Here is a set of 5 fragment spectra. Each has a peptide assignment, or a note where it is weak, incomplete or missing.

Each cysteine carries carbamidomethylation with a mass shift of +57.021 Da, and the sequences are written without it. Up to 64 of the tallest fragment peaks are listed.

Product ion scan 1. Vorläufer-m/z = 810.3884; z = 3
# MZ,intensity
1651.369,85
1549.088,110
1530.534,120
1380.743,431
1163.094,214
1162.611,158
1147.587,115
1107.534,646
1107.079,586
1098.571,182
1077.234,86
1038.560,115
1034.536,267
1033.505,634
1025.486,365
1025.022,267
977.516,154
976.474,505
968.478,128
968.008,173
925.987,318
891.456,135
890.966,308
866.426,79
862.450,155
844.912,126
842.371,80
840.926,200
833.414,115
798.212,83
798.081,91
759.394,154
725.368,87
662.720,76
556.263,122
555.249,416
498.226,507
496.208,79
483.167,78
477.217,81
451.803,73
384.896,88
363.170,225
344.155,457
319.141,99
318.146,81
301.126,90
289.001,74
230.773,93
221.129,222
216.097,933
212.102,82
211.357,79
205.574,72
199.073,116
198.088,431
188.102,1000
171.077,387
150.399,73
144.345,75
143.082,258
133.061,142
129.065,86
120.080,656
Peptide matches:
1. NTFNTAVYHPHGLNHGLGPGPGGN as its M+1 isotope (good, 90%)
Elemental formula: C107H154N34O32
Explained peaks: 188.102 a2, 216.097 b2, 120.080 imm F, 1033.505 y21++, 498.226 y6, 976.474 y11, 344.155 y4, 198.088 b2-H2O, 555.249 y7, 363.170 b3, 133.061 y1, 199.073 b2-NH3, 725.368 y9, 212.102 internal GPG, 477.217 b4

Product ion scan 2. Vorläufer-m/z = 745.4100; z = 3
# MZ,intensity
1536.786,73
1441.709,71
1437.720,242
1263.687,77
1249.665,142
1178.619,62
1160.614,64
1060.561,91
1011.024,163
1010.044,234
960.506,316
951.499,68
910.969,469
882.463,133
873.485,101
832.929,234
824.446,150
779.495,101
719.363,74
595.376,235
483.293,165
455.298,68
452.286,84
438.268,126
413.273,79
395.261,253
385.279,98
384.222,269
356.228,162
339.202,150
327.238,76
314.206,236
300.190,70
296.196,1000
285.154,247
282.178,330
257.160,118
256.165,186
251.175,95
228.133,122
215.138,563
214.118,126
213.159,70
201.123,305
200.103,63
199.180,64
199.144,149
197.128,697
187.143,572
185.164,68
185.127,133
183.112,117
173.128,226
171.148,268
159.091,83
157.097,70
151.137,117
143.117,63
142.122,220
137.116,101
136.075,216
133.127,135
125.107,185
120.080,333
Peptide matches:
1. ITVVGVGAVGMACAISILM(ox)KDL (speculative, 35%)
2. ITVVGVGAVGM(ox)ACAISILMKDL (speculative, 25%)
Localization is not certain.
Explained peaks, assuming the first: 296.196 b3-H2O, 197.128 b2-H2O, 187.143 a2, 215.138 b2, 395.261 b4-H2O, 285.154 internal GVGA, 314.206 b3, 256.165 internal VVG, 214.118 internal GVG, 228.133 internal VGA, 385.279 a4, 452.286 b5-H2O, 413.273 b4, 300.190 internal TVV

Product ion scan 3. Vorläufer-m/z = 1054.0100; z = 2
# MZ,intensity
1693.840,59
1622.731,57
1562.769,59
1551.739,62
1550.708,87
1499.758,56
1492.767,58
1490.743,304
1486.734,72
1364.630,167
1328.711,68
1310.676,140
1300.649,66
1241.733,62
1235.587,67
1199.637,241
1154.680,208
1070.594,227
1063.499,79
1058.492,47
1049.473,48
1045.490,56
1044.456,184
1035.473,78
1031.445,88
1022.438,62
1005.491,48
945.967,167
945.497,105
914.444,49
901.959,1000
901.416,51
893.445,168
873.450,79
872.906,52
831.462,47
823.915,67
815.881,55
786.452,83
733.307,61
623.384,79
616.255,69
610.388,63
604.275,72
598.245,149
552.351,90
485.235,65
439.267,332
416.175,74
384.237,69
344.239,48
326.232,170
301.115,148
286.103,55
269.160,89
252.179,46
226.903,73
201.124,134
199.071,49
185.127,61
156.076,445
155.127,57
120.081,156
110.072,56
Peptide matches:
1. DTSPGSAYQEGGGLYALGLIH as its M+1 isotope (good, 90%)
Elemental formula: C93H140N24O32
Explained peaks: 901.959 y18++, 156.076 y1, 439.267 y4, 1490.743 y14, 1199.637 y12, 1070.594 y11, 893.445 y18-NH3++, 598.245 b7-H2O, 301.115 internal EGGG, 1310.676 y13-NH3, 552.351 y5, 269.160 y2, 786.452 y7, 623.384 y6, 604.275 internal PGSAYQ, 616.255 b7, 185.127 internal AL, 110.072 imm H, 286.103 b3-H2O, 199.071 b2-H2O

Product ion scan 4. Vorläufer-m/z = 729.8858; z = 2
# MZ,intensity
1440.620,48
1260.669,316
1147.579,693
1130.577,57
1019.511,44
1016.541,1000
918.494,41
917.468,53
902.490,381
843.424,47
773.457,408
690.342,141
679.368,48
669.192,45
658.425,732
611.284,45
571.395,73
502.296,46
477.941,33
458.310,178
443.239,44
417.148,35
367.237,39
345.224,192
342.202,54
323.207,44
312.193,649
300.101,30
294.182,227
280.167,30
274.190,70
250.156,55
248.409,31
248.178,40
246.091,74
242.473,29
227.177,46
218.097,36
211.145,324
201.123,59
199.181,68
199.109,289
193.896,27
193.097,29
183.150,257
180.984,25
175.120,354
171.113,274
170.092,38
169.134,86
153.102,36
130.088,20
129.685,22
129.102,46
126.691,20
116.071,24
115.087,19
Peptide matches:
1. TPLMNEDSILAVR (firm, 99%)
Elemental formula: C62H107N17O21S
Explained peaks: 1016.541 y9, 658.425 y6, 1147.579 y10, 312.193 b3, 773.457 y7, 902.490 y8, 175.120 y1, 211.145 internal PL, 1260.669 y11, 199.109 b2, 171.113 a2, 183.150 internal PL-CO, 294.182 b3-H2O, 345.224 y3, 458.310 y4, 246.091 internal MN, 571.395 y5, 274.190 y2, 199.181 internal IL-CO, 201.123 internal SI, 679.368 y12++, 227.177 internal IL, 443.239 b4, 218.097 internal MN-CO

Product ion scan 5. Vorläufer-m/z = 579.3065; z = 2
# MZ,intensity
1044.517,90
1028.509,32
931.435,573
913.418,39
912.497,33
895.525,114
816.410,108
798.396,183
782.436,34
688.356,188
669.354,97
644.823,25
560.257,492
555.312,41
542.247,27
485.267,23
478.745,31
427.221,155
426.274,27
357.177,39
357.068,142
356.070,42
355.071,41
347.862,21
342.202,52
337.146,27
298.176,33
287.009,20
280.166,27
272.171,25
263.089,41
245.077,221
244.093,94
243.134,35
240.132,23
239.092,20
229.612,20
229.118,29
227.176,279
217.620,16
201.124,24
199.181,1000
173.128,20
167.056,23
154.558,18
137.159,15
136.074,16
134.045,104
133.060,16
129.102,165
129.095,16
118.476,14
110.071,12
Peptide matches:
1. LLDQKPSLED (firm, 99%)
Elemental formula: C50H84N12O19
Explained peaks: 199.181 a2, 931.435 y8, 560.257 y5, 227.176 b2, 245.077 y2-H2O, 688.356 y6, 798.396 y7-H2O, 427.221 internal PSLE, 895.525 b8, 816.410 y7, 134.045 y1, 244.093 internal DQ, 1044.517 y9, 342.202 b3, 263.089 y2, 357.177 internal LDQ, 913.418 y8-H2O, 243.134 internal LE, 782.436 b7, 298.176 internal PSL, 229.118 internal LD, 426.274 internal KPSL, 542.247 y5-H2O, 280.166 internal PSL-H2O, 201.124 internal SL, 173.128 internal SL-CO

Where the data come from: The sample under study is from Homo sapiens. The method of fragmentation was HCD.